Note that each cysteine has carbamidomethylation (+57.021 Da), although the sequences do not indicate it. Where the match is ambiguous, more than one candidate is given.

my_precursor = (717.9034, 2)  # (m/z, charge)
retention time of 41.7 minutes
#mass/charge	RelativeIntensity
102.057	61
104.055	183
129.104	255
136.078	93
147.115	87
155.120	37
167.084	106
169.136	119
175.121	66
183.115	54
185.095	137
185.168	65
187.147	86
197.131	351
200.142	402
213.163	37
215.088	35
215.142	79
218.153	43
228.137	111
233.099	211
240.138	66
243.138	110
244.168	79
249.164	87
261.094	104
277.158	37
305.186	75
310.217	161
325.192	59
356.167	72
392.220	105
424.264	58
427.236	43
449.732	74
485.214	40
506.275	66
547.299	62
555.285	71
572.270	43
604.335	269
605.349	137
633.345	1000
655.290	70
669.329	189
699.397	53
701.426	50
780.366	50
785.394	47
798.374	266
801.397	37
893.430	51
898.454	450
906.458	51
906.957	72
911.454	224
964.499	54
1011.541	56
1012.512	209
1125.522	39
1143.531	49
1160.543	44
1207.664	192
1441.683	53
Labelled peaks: y1 (147.115); y2 (244.168); y6 (801.397); y7 (898.454); y7^2+ (449.732); y8 (1011.541); y8^2+ (506.275); y10 (1207.664); y10^2+ (604.335); b2 (228.137); b3 (325.192); b4 (424.264); y1-18 (129.104); y9-17^2+ (547.299); a2 (200.142); internal-LPV (310.217); internal-PHEYQ (655.290); imm E (102.057); imm Y (136.078)
Suggested sequence: NLPVIPHEYQPK [almost certain]
Chemical formula: C67H103N17O18; Theoretical neutral mass: 1433.7667 Da; Precursor error: +17.8 ppm; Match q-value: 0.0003; Protein match: Ribosomal RNA small subunit methyltransferase H (rsmH, A0A1D2KU25); Location: 266-277; Species: Brochothrix thermosphacta; Observed mass: 1433.792 Da

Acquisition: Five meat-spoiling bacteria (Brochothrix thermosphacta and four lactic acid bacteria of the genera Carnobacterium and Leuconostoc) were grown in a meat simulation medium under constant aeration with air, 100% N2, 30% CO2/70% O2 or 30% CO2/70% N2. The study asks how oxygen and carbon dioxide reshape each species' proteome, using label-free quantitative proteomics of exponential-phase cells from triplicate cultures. Digestion of the proteins employed trypsin. Mass spectrometer Q Exactive HF-X, fragmentation HCD.